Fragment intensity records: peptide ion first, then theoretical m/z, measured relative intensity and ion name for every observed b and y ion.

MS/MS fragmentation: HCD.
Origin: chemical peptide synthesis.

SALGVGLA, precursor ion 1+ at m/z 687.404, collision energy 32
159.0764 13 b2
203.1390 8 y2
260.1605 13 y3
272.1605 19 b3
329.1819 100 b4
359.2289 8 y4
416.2504 7 y5
428.2504 27 b5
485.2718 25 b6
529.3344 9 y6
598.3559 7 b7

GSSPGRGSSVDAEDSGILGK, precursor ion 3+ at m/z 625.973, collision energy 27
145.0608 7 b2
147.1128 4 y1
159.1128 2 y3++
204.1343 33 y2
232.0928 2 b3
317.2183 28 y3
387.1805 3 b9++
409.7163 4 y8++
430.3024 4 y4
436.7147 8 b10++
445.2349 9 y9++
487.3239 18 y5
494.2281 9 b11++
502.7484 6 y10++
529.7467 11 b12++
542.2681 5 b6
552.2826 2 y11++
574.3559 34 y6
594.2680 5 b13++
599.2896 1 b7
639.3146 1 y13++
651.7815 4 b14++
686.3217 7 b8
689.3828 83 y7
695.2975 2 b15++
723.8082 4 b16++
773.3536 18 b9
774.3867 13 y16++
780.3502 3 b17++
818.4254 63 y8
822.9130 100 y17++
836.8923 2 b18++
866.4290 33 y18++
872.4221 24 b10
889.4625 41 y9
987.4490 22 b11
1004.4895 64 y10
1058.4861 8 b12
1187.5287 1 b13
1446.6091 2 b16

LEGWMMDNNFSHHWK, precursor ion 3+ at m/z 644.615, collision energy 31
147.1128 11 y1
243.1339 62 b2
300.1554 15 b3
333.1921 34 y2
470.2510 30 y3
486.2347 3 b4
535.2518 9 y8++
592.7653 17 y9++
607.3099 13 y4
658.2855 46 y10++
694.3420 24 y5
723.8057 73 y11++
816.8454 16 y12++
841.4104 14 y6
845.3561 100 y13++
909.8774 24 y14++
955.4533 12 y7
977.3856 1 b8
1069.4962 19 y8
1184.5232 30 y9
1315.5637 28 y10
1446.6041 12 y11

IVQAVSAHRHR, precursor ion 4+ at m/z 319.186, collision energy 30
175.1190 52 y1
213.1598 9 b2
303.1726 15 y4++
312.1779 20 y2
338.6911 14 y5++
341.2183 22 b3
382.2072 100 y6++
412.2554 6 b4
431.7414 26 y7++
467.2599 37 y8++
531.2892 13 y9++

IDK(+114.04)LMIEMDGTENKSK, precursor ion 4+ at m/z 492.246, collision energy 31
147.1128 32 y1
229.1183 23 b2
234.1448 23 y2
255.1363 10 y7+++
362.2398 11 y3
382.2009 51 y7++
417.8677 13 y11+++
439.7143 73 y8++
471.2562 38 b3
476.2827 22 y4
505.2346 75 y9++
569.7559 100 y10++
584.3402 56 b4
602.2910 36 b9++
605.3253 29 y5
618.2975 11 y15+++
626.2979 81 y11++
691.8182 32 y12++
706.3730 17 y6
715.3807 78 b5
748.3602 16 y13++
763.3945 63 y7
828.4648 12 b6
878.4214 80 y8
1009.4619 41 y9
1138.5045 14 y10

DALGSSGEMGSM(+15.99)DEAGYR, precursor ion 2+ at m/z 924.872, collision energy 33
175.1190 35 y1
187.0713 64 b2
300.1554 40 b3
338.1823 10 y2
357.1768 45 b4
395.2037 50 y3
444.2089 16 b5
466.2408 72 y4
531.2409 6 b6
566.7235 8 y10++
595.2834 88 y5
710.3104 46 y6
717.3050 8 b8
775.2983 7 y15++
857.3458 23 y7
944.3778 21 y8
1001.3993 100 y9
1132.4398 74 y10
1261.4824 24 y11
1318.5038 58 y12
1405.5359 49 y13
1492.5679 11 y14
1549.5894 33 y15

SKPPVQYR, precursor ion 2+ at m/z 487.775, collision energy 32
175.1190 6 y1
216.1343 9 b2
313.1870 1 b3
331.6847 22 y5++
380.2110 100 y6++
466.2408 5 y3
565.3093 5 y4
662.3621 52 y5
759.4148 80 y6

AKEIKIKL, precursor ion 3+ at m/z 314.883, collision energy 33
132.1019 31 y1
187.1441 1 y3++
200.1394 38 b2
260.1969 100 y2
307.7336 6 y5++
329.1819 47 b3
342.2262 2 b6++
373.2809 25 y3
436.3024 5 y7++
442.2660 7 b4
501.3759 39 y4
570.3610 2 b5
614.4600 9 y5
683.4450 2 b6
743.5026 6 y6

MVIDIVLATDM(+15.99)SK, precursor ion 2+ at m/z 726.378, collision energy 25
147.1128 2 y1
231.1162 79 b2
234.1448 4 y2
344.2002 17 b3
381.1802 7 y3
459.2272 68 b4
496.2072 18 y4
497.2679 2 y9++
572.3112 47 b5
597.2549 44 y5
611.3234 3 y11++
668.2920 80 y6
671.3796 33 b6
781.3760 93 y7
784.4637 11 b7
855.5009 5 b8
880.4445 100 y8
956.5485 2 b9
993.5285 23 y9
1108.5554 54 y10
1221.6395 55 y11
1320.7079 4 y12

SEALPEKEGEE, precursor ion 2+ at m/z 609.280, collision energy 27
148.0604 3 y1
217.0819 21 b2
288.1190 70 b3
401.2031 11 b4
409.1823 11 y7++
465.7244 2 y8++
591.2620 4 y5
720.3046 2 y6
817.3574 100 y7
930.4415 9 y8
1001.4786 10 y9
1070.5000 3 b10

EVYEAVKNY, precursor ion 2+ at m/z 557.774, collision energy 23
182.0812 47 y1
229.1183 47 b2
296.1241 21 y2
392.1816 11 b3
424.2191 60 y3
443.7189 47 y7++
521.2242 7 b4
523.2875 36 y4
592.2613 14 b5
594.3246 63 y5
691.3297 13 b6
723.3672 52 y6
886.4305 100 y7
933.4677 20 b8
985.4989 4 y8

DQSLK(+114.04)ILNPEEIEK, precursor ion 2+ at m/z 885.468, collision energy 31
147.1128 10 y1
244.0928 36 b2
276.1554 15 y2
331.1248 32 b3
389.2395 14 y3
444.2089 6 b4
518.2820 13 y4
647.3246 4 y5
663.8668 18 y10++
686.3468 20 b5
720.4089 15 y11++
744.3774 100 y6
763.9249 10 y12++
799.4308 14 b6
827.9542 3 y13++
858.4203 67 y7
912.5149 12 b7
971.5044 81 y8
1026.5579 8 b8
1084.5885 80 y9
1326.7263 39 y10
1381.6958 3 b11
1439.8104 7 y11
1494.7799 1 b12
1526.8424 9 y12

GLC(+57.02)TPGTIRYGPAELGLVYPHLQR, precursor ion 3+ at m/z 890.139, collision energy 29
171.1128 7 b2
175.1190 7 y1
277.1639 5 y4++
303.1775 2 y2
325.6903 7 y5++
331.1435 16 b3
407.2219 5 y6++
416.2616 2 y3
432.1911 2 b4
456.7561 1 y7++
513.2982 2 y8++
553.3205 4 y4
598.3510 1 y10++
650.3733 35 y5
737.3614 4 b14++
793.9034 1 b15++
813.4366 32 y6
822.4141 6 b16++
878.9562 5 b17++
912.5050 19 y7
928.4904 2 b18++
935.0101 4 y16++
956.4982 1 b9
991.5522 2 y17++
1025.5891 5 y8
1070.5867 7 y19++
1082.6106 21 y9
1119.1132 100 y20++
1169.6370 27 y21++
1176.5830 1 b11
1195.6946 7 y10
1249.6522 10 y22++
1473.7155 4 b14
1643.8210 2 b16